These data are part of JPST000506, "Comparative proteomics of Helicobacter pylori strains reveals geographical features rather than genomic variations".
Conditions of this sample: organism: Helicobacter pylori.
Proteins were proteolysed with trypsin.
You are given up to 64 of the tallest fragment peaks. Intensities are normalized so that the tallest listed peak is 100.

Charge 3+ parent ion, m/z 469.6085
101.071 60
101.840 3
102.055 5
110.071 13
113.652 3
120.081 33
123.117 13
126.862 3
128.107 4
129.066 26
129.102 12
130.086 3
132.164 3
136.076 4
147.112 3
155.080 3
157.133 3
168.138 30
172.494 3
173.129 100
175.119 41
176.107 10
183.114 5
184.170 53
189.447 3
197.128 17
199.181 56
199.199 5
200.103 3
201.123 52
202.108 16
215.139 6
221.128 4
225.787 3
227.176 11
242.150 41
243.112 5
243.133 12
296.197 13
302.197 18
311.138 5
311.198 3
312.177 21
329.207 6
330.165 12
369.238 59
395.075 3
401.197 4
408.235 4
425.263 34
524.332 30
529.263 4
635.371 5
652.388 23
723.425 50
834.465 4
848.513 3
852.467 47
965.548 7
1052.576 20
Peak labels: [(175.119, "y1"), (312.177, "y2"), (425.263, "y3"), (524.332, "y4"), (652.388, "y5"), (723.425, "y6"), (852.467, "y7"), (965.548, "y8"), (1052.576, "y9"), (129.066, "b2"), (242.150, "b3"), (408.235, "y3-NH3"), (834.465, "y7-H2O"), (101.071, "a2"), (173.129, "IS-CO internal"), (183.114, "IS-H2O internal"), (199.181, "LI-CO internal"), (200.103, "AQ internal"), (201.123, "IS internal"), (215.139, "LE-CO internal"), (227.176, "LI internal"), (243.133, "LE internal"), (330.165, "SLE internal"), (102.055, "Imm-E"), (110.071, "Imm-H")]
Proposed sequence: GALISLEAQVLHR (prob. 99%)
PTMs: none
Mass error: -0.3 ppm
Bond coverage: 11 of 12
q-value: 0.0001
Neutral mass: 1405.804 Da